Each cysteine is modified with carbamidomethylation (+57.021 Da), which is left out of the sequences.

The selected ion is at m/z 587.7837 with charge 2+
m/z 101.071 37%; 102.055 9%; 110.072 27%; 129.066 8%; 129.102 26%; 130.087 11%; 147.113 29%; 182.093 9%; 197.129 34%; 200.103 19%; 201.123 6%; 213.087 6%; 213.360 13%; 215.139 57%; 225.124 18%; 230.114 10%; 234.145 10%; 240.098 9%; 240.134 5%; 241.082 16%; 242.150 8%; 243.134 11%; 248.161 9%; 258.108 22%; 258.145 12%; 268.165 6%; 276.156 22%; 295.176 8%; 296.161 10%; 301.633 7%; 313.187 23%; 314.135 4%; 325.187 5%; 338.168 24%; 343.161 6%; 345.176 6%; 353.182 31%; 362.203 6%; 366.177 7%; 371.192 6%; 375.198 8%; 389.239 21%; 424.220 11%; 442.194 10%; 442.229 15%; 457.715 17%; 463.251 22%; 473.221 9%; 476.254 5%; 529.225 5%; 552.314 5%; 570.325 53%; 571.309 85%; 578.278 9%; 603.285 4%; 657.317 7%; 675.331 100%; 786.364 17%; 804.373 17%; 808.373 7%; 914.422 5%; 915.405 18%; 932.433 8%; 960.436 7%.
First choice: EIQEPDTQSK
Conf.: near certain
PTMs: none; Chemical formula: C48H79N13O21; Calculated monoisotopic mass: 1173.5513 Da; Share of listed intensity explained: 54%; Cleavages seen: 8 of 9; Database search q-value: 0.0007; Order taken from the database: E1-I2
Fragment matches: 147.113 (y1), 234.145 (y2), 362.203 (y3), 463.251 (y4), 578.278 (y5), 675.331 (y6), 338.168 (y6^2), 804.373 (y7), 932.433 (y8), 243.134 (b2), 371.192 (b3), 129.102 (y1-18), 130.087 (y1-17), 345.176 (y3-17), 657.317 (y6-18), 786.364 (y7-18), 914.422 (y8-18), 915.405 (y8-17), 457.715 (y8-18^2), 225.124 (b2-18), 353.182 (b3-18), 102.055 (a1), 215.139 (a2), 213.087 (int(PD)), 230.114 (int(TQ)), 240.098 (int(QE-18)), 242.150 (int(IQ)), 258.108 (int(QE)), 314.135 (int(PDT)), 442.194 (int(PDTQ)), 529.225 (int(PDTQS)), 101.071 (Imm-Q)

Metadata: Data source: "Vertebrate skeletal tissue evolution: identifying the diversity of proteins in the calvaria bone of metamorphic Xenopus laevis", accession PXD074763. Organism(s): Xenopus laevis. Sample conditions: material: calvaria bone (frontoparietal); time: stage NF60 (metamorphic tadpole). The proteins were cleaved with trypsin. The spectra come from Q Exactive HF-X, and fragmentation was by HCD.